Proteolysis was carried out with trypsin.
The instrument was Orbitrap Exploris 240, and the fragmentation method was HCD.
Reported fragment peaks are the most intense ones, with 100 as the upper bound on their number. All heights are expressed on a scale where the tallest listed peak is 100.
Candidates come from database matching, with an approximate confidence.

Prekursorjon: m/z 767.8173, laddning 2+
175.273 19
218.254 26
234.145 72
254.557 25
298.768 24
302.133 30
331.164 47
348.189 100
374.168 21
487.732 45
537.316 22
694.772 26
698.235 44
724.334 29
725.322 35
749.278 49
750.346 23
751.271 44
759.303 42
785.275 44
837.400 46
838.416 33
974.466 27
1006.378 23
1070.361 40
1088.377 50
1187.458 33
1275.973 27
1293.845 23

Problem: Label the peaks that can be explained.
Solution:
234.145 → y2 +SK
348.189 → y3 +N
837.400 → y8
974.466 → y9 +H
487.732 → y9²⁺
698.235 → b6
785.275 → b7 +S
1088.377 → b10 +SDT
1187.458 → b11 +V
694.772 → b13²⁺ +NS
331.164 → y3-NH3
1070.361 → b10-H2O
759.303 → precursor-NH3²⁺

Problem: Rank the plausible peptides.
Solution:
1. (ac)-SDDNSHSSDTVNSK (99%)

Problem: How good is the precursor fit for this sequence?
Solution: By calculation the m/z is 767.8162, which means an error of +1.4 ppm.

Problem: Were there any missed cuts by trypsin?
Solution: None.